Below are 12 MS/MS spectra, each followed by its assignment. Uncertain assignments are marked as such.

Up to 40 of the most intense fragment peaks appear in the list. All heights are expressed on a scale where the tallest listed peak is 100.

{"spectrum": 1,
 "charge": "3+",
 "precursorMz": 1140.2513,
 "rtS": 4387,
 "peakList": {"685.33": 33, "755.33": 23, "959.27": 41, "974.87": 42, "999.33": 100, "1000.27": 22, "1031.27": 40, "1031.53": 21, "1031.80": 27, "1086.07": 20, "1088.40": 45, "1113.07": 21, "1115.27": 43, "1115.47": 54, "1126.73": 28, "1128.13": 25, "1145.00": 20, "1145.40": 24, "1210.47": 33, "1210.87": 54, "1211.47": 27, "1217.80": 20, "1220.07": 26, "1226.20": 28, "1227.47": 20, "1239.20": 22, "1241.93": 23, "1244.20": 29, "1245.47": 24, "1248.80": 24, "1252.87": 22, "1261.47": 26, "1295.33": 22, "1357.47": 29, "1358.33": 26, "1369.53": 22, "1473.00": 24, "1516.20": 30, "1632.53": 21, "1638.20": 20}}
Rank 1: [+304.2071]-FNK[+304.2071]DQQS[-18.0106]AFYEILNMPNLNEEQR
Confidence: 35%
Fragment matches: 685.33 = b6(2+); 755.33 = b8(2+); 974.87 = b11(2+); 999.33 = y8; 1000.27 = y8+i; 1031.27 = b12(2+); 1088.40 = b13(2+); 1210.47 = b15(2+); 1227.47 = y10-NH3; 1244.20 = y10; 1357.47 = y11; 1358.33 = y11+i; 1369.53 = b6

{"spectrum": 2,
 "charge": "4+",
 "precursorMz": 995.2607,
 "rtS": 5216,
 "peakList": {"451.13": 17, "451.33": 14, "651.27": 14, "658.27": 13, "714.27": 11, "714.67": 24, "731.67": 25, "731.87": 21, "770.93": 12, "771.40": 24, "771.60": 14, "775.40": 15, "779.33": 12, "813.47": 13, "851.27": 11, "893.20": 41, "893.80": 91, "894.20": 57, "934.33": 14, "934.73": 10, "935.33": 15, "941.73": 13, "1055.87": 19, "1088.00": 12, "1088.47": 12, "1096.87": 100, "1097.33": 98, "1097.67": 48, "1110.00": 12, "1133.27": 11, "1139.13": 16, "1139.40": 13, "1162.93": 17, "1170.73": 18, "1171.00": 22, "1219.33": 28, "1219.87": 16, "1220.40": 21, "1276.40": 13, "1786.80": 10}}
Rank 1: [+304.2071]-EQQNAFYEILNMPNLNEEQRN[+0.9840]GFIQ[+0.9840]SLK[+304.2071]
Confidence: 40%
Other contenders: [+304.2071]-EQQNAFYEILN[+0.9840]MPNLNEEQRN[+0.9840]GFIQSLK[+304.2071] (prob. 10%); [+304.2071]-EQQN[+0.9840]AFYEILNMPNLNEEQRN[+0.9840]GFIQSLK[+304.2071] (prob. 5%); [+304.2071]-EQQNAFYEILNMPNLNEEQ[+0.9840]RN[+0.9840]GFIQSLK[+304.2071] (prob. 5%)
Fragment matches, assuming the first: 451.13 = y1; 651.27 = y3; 714.27 = b9(2+); 731.67 = y16(3+); 770.93 = b10(2+); 775.40 = y17(3+); 813.47 = y11(2+) or y18(3+); 851.27 = y19(3+); 893.20 = y5; 1055.87 = b15(2+); 1088.00 = y16-H2O(2+); 1096.87 = y16(2+) or y25(3+); 1162.93 = y17(2+); 1219.33 = y18(2+); 1276.40 = y19(2+)

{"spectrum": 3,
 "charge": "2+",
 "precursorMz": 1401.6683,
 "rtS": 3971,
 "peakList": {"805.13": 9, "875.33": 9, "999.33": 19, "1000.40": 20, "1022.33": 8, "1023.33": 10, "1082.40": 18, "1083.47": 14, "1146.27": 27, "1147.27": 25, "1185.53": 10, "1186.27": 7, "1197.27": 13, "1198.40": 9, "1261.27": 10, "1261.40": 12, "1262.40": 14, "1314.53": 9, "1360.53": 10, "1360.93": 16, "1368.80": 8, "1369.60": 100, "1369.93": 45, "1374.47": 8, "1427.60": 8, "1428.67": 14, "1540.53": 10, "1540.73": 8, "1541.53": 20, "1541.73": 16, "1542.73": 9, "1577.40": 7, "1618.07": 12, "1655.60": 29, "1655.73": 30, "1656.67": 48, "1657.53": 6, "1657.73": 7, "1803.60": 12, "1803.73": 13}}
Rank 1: [+304.2071]-EQQNAFYEILN[+0.9840]M[+15.9949]PNLNEEQR as its M+1 isotope
Confidence: 30%
Other contenders: [+304.2071]-EQQNAFYEILN[+0.9840]M[+15.9949]PNLN[+0.9840]EEQR (prob. 15%); [+304.2071]-EQQNAFYEILN[+0.9840]M[+15.9949]PN[+0.9840]LNEEQR (prob. 15%); [+304.2071]-EQQNAFYEILN[+0.9840]M[+15.9949]PNLNEEQ[+0.9840]R (prob. 5%)
Fragment matches, assuming the first: 875.33 = b5; 999.33 = y8; 1022.33 = b6; 1146.27 = y9; 1147.27 = y9+i; 1185.53 = b7; 1261.40 = y10; 1314.53 = b8; 1374.47 = y11; 1427.60 = b9; 1540.53 = b10; 1655.73 = b11

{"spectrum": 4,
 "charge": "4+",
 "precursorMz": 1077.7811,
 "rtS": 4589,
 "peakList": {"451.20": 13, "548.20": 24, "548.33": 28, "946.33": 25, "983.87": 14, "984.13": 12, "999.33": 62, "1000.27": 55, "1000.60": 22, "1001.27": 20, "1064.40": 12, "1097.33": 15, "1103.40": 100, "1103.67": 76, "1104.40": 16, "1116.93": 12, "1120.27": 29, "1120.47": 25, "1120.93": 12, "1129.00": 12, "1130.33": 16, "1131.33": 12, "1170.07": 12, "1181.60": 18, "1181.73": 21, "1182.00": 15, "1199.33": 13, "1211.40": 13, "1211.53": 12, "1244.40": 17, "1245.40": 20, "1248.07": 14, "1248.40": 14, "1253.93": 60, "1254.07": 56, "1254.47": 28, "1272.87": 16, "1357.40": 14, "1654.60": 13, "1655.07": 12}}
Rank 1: no peptide assigned

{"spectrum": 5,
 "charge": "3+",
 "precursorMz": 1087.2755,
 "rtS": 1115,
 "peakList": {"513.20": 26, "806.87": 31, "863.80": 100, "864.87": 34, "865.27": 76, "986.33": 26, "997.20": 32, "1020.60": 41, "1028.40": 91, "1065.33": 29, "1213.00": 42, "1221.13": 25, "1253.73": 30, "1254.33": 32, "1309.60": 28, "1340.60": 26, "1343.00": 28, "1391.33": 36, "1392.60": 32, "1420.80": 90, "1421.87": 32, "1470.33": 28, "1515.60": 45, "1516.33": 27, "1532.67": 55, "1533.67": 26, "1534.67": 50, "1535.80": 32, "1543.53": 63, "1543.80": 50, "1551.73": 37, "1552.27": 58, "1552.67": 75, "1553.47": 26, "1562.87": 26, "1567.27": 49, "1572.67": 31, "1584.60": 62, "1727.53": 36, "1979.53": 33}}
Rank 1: unidentified

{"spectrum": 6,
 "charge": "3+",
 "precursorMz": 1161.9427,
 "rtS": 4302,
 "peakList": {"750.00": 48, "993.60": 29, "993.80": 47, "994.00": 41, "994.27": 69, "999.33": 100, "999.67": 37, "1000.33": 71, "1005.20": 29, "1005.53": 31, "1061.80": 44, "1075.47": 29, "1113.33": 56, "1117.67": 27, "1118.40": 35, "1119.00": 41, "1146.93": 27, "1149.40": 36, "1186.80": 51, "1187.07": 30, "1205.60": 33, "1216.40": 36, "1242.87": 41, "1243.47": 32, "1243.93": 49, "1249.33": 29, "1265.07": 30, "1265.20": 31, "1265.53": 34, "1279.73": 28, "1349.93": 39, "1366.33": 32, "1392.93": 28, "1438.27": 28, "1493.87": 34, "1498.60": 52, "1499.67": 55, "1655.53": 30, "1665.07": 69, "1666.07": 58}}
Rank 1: [+304.2071]-FNK[+304.2071]EQQN[+0.9840]AFYEILHLPNLNEEQR
Confidence: 50%
Other contenders: [+304.2071]-FN[+0.9840]K[+304.2071]EQQNAFYEILHLPNLNEEQR (prob. 15%); [+304.2071]-FNK[+304.2071]EQ[+0.9840]QNAFYEILHLPNLNEEQR (prob. 5%); [+304.2071]-FNK[+304.2071]EQQ[+0.9840]NAFYEILHLPNLNEEQR (prob. 5%)
Fragment matches, assuming the first: 750.00 = b7(2+); 993.80 = y16(2+); 999.33 = y8; 1005.20 = b11(2+); 1061.80 = b12(2+); 1118.40 = b13(2+); 1186.80 = b14(2+); 1243.93 = y20(2+); 1249.33 = y10; 1498.60 = b7; 1499.67 = b7+i; 1655.53 = b22(2+)

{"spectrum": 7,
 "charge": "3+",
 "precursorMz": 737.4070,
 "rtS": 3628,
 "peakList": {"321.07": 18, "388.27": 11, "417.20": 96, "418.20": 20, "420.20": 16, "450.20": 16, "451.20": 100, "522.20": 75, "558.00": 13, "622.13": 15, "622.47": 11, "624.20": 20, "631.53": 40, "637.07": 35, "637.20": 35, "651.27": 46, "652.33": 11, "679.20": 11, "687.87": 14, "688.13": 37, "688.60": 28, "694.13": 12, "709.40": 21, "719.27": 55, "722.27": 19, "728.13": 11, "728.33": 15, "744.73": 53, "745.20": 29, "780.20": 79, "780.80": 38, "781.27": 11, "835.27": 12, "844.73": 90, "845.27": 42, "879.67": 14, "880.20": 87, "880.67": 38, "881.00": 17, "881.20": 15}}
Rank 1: [+304.2071]-DDPSVSK[+100.0160]EILAEAK[+304.2071]
Confidence: 85%
PTMs: a TMTpro tag on the N-terminus, succinylation on K7 and a TMTpro tag on K14; Chemical formula: C84[13C]14H162N18[15N]4O34; Bond coverage: 8 of 13; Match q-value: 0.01
Fragment matches: 420.20 = b1; 451.20 = y1; 522.20 = y2; 631.53 = b8(2+); 651.27 = y3; 652.33 = y3+i; 679.20 = b9-H2O(2+); 688.13 = b9(2+); 719.27 = b4; 722.27 = y4; 744.73 = b10(2+); 780.20 = b11(2+); 835.27 = y5; 844.73 = b12(2+); 880.20 = b13(2+)

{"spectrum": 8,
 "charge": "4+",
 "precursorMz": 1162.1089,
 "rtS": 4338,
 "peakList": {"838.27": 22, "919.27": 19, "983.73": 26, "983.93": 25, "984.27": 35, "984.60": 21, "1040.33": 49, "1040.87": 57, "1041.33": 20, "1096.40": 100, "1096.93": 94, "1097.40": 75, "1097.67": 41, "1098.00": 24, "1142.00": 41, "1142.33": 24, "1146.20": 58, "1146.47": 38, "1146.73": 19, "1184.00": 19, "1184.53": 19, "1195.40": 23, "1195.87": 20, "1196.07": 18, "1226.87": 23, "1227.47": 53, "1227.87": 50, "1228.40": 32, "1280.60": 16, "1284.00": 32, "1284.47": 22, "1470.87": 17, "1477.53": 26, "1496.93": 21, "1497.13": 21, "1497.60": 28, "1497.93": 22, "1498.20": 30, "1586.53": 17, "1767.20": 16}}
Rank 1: [+304.2071]-FNK[+304.2071]DQQSAFYEILNM[+15.9949]PNLNEEQRN[+0.9840]GFIQSLK[+304.2071]
Confidence: 30%
Other contenders: [+304.2071]-FNK[+304.2071]DQQSAFYEILNM[+15.9949]PNLNEEQRNGFIQ[+0.9840]SLK[+304.2071] (prob. 5%)
Fragment matches, assuming the first: 838.27 = b9(2+); 984.27 = b11(2+); 1040.33 = y23(3+) or b12(2+); 1096.40 = y16(2+) or y7; 1184.00 = b24(3+); 1227.87 = b15(2+); 1284.00 = y19(2+); 1586.53 = y24-H2O(2+); 1767.20 = y27(2+)

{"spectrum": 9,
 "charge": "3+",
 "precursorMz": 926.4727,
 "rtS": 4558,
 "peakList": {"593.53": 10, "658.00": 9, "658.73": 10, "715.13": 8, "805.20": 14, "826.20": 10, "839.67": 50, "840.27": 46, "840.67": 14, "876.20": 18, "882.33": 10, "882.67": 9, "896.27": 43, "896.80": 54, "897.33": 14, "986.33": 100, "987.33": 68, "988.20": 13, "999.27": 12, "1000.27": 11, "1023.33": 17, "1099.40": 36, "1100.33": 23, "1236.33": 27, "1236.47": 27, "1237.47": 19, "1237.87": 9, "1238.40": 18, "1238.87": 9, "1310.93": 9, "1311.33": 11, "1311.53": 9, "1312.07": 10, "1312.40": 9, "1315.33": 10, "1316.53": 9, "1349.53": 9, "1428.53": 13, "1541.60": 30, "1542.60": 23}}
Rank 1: [+304.2071]-EQQN[+0.9840]AFYEILHLPNLTEEQR
Confidence: 65%
Other contenders: [+304.2071]-EQQ[+0.9840]NAFYEILHLPNLTEEQR (prob. 10%); [+304.2071]-EQ[+0.9840]QNAFYEILHLPNLTEEQR (prob. 10%)
Fragment matches, assuming the first: 805.20 = b4; 839.67 = b11(2+); 876.20 = b5; 896.80 = b12(2+); 986.33 = y8; 987.33 = y8+i; 1023.33 = b6; 1099.40 = y9; 1100.33 = y9+i; 1236.47 = y10; 1237.47 = y10+i; 1237.87 = b18(2+); 1315.33 = b8; 1349.53 = y11; 1428.53 = b9; 1541.60 = b10; 1542.60 = b10+i

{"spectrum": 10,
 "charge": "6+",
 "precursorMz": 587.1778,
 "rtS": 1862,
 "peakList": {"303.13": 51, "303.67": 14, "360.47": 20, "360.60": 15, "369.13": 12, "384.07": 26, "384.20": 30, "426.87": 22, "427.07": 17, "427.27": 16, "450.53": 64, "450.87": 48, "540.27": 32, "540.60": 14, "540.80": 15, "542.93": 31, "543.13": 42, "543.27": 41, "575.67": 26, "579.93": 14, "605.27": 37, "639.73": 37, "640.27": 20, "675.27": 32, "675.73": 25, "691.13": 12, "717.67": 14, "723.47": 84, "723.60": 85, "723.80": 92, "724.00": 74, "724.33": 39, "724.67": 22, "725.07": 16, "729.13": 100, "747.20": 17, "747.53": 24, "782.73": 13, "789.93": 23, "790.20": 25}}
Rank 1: [+304.2071]-K[+304.2071]LNDAQAPK[+304.2071]EEDN[+0.9840]NK[+304.2071]PGK[+304.2071]
Confidence: 40%
Other contenders: [+304.2071]-K[+304.2071]LNDAQAPK[+304.2071]EEDNN[+0.9840]K[+304.2071]PGK[+304.2071] (prob. 25%); [+304.2071]-K[+304.2071]LNDAQ[+0.9840]APK[+304.2071]EEDNNK[+304.2071]PGK[+304.2071] (prob. 15%); [+304.2071]-K[+304.2071]LN[+0.9840]DAQAPK[+304.2071]EEDNNK[+304.2071]PGK[+304.2071] (prob. 10%)
Fragment matches, assuming the first: 540.27 = b4(2+); 605.27 = y3; 675.73 = b7(2+); 723.80 = y11(3+) or b8(2+)

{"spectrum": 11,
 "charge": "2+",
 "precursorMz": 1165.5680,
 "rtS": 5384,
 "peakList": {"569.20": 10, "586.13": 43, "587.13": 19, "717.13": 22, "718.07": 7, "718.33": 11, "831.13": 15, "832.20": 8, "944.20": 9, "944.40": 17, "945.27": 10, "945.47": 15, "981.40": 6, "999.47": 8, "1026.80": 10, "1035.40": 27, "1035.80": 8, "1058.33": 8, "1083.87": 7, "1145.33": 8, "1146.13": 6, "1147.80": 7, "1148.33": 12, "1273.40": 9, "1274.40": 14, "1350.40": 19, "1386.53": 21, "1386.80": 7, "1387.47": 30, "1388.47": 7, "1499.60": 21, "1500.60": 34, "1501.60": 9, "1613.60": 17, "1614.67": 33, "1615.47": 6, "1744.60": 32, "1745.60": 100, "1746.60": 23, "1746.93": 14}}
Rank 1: [+304.2071]-DQQSAFYEILNMPNLNE
Confidence: 90%
PTMs: a TMTpro tag on the N-terminus; Chemical formula: C96[13C]7H157N23[15N]2O34S; Bond coverage: 6 of 16; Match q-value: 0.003; Peptide ends: one end was not made by the enzyme
Fragment matches: 586.13 = y5; 587.13 = y5+i; 717.13 = y6; 718.07 = y6+i; 831.13 = y7; 832.20 = y7+i; 944.40 = y8; 945.27 = y8+i; 981.40 = b6; 1273.40 = b8; 1386.53 = b9; 1499.60 = b10; 1613.60 = b11; 1744.60 = b12

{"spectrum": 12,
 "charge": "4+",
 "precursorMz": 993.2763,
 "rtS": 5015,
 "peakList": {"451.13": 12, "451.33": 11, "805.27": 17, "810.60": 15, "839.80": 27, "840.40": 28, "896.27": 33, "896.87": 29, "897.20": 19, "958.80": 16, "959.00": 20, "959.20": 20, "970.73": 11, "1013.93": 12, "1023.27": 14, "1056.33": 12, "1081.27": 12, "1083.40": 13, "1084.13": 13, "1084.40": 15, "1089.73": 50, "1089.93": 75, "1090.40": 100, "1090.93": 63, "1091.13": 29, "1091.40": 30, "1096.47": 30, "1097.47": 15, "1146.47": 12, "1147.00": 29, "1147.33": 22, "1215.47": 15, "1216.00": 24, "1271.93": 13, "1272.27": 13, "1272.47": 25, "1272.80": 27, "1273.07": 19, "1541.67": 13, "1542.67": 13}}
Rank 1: [+304.2071]-EQQN[+0.9840]AFYEILHLPNLTEEQRN[+0.9840]GFIQSLK[+304.2071]
Confidence: 35%
Other contenders: [+304.2071]-EQQ[+0.9840]NAFYEILHLPNLTEEQRN[+0.9840]GFIQSLK[+304.2071] (prob. 15%); [+304.2071]-EQ[+0.9840]QNAFYEILHLPNLTEEQRN[+0.9840]GFIQSLK[+304.2071] (prob. 15%); [+304.2071]-EQQN[+0.9840]AFYEILHLPN[+0.9840]LTEEQRNGFIQSLK[+304.2071] (prob. 5%)
Fragment matches, assuming the first: 451.13 = y1; 805.27 = b4; 810.60 = y18(3+); 840.40 = b11(2+); 896.27 = b12(2+); 959.00 = b21(3+); 1081.27 = y16-H2O(2+); 1090.40 = y16(2+); 1096.47 = y7; 1097.47 = y7+i; 1147.00 = y17(2+); 1215.47 = y18(2+); 1271.93 = y19(2+); 1541.67 = b10; 1542.67 = b10+i

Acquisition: The material is from Homo sapiens. Recorded for this sample: material: pluripotent stem cell chromatin; extract: anti-PCGF3+5 chromatin immunoprecipitation (RIME). Proteins were subjected to digestion with trypsin. MS instrument: Orbitrap Fusion Lumos | fragmentation: CID. The fragment scans are low resolution (about ±0.5 m/z).